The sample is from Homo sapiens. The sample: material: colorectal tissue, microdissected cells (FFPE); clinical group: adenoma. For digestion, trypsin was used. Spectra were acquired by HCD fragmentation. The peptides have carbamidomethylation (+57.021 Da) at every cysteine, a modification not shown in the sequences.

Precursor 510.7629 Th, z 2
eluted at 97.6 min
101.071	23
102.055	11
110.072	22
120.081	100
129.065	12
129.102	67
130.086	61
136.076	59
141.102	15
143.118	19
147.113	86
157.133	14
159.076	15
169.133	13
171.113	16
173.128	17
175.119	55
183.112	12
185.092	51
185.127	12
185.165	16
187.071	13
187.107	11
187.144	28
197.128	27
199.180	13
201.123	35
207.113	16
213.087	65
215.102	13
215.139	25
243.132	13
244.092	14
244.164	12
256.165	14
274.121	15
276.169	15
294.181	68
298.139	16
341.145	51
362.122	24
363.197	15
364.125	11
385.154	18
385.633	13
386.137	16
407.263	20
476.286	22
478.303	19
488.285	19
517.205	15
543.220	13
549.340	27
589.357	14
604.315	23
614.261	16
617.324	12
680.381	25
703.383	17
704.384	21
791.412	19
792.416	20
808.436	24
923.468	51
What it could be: {"PDQMAALFK": 0.99}
Molecular formula: C46H73N11O13S
Calculated mass: 1019.5110 Da
Precursor mass error: +0.2 ppm
Cleavages seen: 8 of 8
Protein: Nck-associated protein 1 (NCKAP1, Q9Y2A7)
Species: Homo sapiens
Precursor neutral mass: 1019.511 Da
Order not fixed by the main ion series: none
Peak assignments: [(101.071, "immonium Q"), (120.081, "immonium F"), (129.102, "y1-H2O+"), (130.086, "y1-NH3+"), (147.113, "y1+"), (157.133, "AL-CO internal"), (185.092, "a2+"), (185.127, "AL internal"), (213.087, "b2+"), (244.092, "DQ internal"), (256.165, "AAL internal"), (274.121, "MAA internal"), (276.169, "y2-H2O+"), (294.181, "y2+"), (341.145, "b3+"), (407.263, "y3+"), (478.303, "y4+"), (543.220, "b5+"), (549.340, "y5+"), (614.261, "b6+"), (680.381, "y6+"), (791.412, "y7-NH3+"), (808.436, "y7+"), (923.468, "y8+")]